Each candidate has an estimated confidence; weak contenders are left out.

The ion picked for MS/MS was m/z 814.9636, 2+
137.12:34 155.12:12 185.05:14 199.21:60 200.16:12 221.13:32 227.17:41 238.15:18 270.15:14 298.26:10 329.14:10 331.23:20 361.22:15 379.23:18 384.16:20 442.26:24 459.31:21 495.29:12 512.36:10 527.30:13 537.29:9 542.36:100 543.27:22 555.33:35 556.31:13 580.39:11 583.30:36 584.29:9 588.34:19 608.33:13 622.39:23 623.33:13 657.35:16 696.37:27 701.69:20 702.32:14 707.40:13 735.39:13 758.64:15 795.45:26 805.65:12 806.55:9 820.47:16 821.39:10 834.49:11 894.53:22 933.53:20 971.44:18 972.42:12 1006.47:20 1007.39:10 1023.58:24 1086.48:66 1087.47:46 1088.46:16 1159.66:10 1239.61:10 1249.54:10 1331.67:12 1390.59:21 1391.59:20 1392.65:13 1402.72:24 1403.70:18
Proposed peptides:
1) IIAGDK(+8)EVVIAQNDK(+8) [0.99]
Mass error: +0.7 ppm; Bonds covered: 12 of 14; Source protein: Protein transport protein Sec31A (SEC31A, O94979); Measured neutral mass: 1627.913 Da; Stretches of unproven order: G4-D5, A11-Q12
Peak identities:
155.12	y1+
270.15	y2+
384.16	y3+
583.30	y5+
696.37	y6+
795.45	y7+
894.53	y8+
1023.58	y9+
1159.66	y10+
580.39	y10++
1331.67	y12+
1402.72	y13+
758.64	y14++
227.17	b2+
298.26	b3+
735.39	b7+
834.49	b8+
933.53	b9+
137.12	y1-H2O+
495.29	y4-NH3+
588.34	b6-H2O+
199.21	a2+
442.26	a5+
707.40	a7+
512.36	y4+ or y9++
584.29	y5+ M+1
1403.70	y13+ M+1

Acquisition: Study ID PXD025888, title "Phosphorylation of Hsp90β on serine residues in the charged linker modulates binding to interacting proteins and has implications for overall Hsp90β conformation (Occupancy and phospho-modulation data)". Species sampled: Homo sapiens. Acquisition was done on Orbitrap Fusion. The fragment scans are low resolution (about ±0.5 m/z).